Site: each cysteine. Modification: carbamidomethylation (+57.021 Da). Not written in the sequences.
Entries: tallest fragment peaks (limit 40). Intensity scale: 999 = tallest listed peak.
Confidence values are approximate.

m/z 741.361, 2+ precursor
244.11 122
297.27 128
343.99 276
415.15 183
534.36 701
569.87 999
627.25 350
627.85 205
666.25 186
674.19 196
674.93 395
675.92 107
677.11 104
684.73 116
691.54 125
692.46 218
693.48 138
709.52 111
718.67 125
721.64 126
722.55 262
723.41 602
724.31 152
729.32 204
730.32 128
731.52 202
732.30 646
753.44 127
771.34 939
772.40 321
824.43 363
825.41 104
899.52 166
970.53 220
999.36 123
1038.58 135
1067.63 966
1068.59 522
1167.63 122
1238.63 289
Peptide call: (+42.01)-ADDAPAKPTEEAPK, probability 99%
Elemental formula: C63H100N16O25 | Explained intensity: 65% | Cleavages seen: 11 of 13 | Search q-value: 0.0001 | Neutral mass: 1480.707 Da | Order taken from the database: T9-E10, P13-K14
Marked peaks:
244.11 122 y2
297.27 128 y3-18
343.99 276 b3
415.15 183 b4
534.36 701 y10^2
569.87 999 y11^2
627.25 350 y12^2
627.85 205 ?
666.25 186 ?
674.19 196 y6
674.93 395 ?
675.92 107 ?
677.11 104 ?
684.73 116 y13^2
691.54 125 ?
692.46 218 ?
693.48 138 ?
709.52 111 ?
718.67 125 ?
721.64 126 ?
722.55 262 ?
723.41 602 ?
724.31 152 ?
729.32 204 ?
730.32 128 ?
731.52 202 ?
732.30 646 parent-18^2
753.44 127 y7-18
771.34 939 y7
772.40 321 y7 isotope
824.43 363 ?
825.41 104 ?
899.52 166 y8
970.53 220 y9
999.36 123 ?
1038.58 135 b10
1067.63 966 y10
1068.59 522 y10 isotope
1167.63 122 b11
1238.63 289 b12

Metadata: Species: Chlamydomonas reinhardtii. Sample details: run type: fraction series; material: whole cells; fraction: 50. Protease for the digest: trypsin. Ions fragmented via CID. Fragment tolerance: 0.5 m/z.